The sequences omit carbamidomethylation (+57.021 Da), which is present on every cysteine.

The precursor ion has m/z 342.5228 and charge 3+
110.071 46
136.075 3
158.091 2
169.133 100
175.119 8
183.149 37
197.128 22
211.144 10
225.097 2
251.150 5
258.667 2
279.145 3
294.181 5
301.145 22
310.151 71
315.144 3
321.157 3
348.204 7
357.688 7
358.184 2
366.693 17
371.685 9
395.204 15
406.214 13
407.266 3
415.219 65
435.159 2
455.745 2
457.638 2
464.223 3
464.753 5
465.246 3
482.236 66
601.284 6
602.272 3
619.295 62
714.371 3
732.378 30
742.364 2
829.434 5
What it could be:
1. PVPLHSGYR, secure, 99%
PTMs: none | Elemental formula: C47H72N14O12 | Precursor mass error: +1.1 ppm | Observed mass: 1024.547 Da | Order taken from the database: G7-Y8
Fragment assignments: 169.133 (a2), 310.151 (y5^2), 482.236 (y4), 415.219 (y7^2), 619.295 (y5), 110.071 (imm(H)), 183.149 (int PL-CO), 732.378 (y6), 197.128 (b2), 301.145 (y5-H2O^2), 366.693 (y6^2), 395.204 (y3), 406.214 (y7-H2O^2), 211.144 (int PL), 175.119 (y1), 348.204 (int PLH), 357.688 (y6-H2O^2), 601.284 (y5-H2O), 251.150 (int LH), 294.181 (b3), 829.434 (y7), 464.753 (y8^2), 602.272 (y5-NH3), 407.266 (b4), 136.075 (imm(Y)), 464.223 (y4-H2O), 714.371 (y6-H2O), 321.157 (y2-NH3), 225.097 (int HS), 158.091 (y1-NH3), 358.184 (y6-NH3^2), 455.745 (y8-H2O^2)

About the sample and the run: The analysed material came from Homo sapiens. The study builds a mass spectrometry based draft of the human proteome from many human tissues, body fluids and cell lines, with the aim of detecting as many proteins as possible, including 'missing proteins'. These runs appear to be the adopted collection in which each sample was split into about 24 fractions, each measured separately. The digesting enzyme was trypsin. The method of fragmentation was HCD.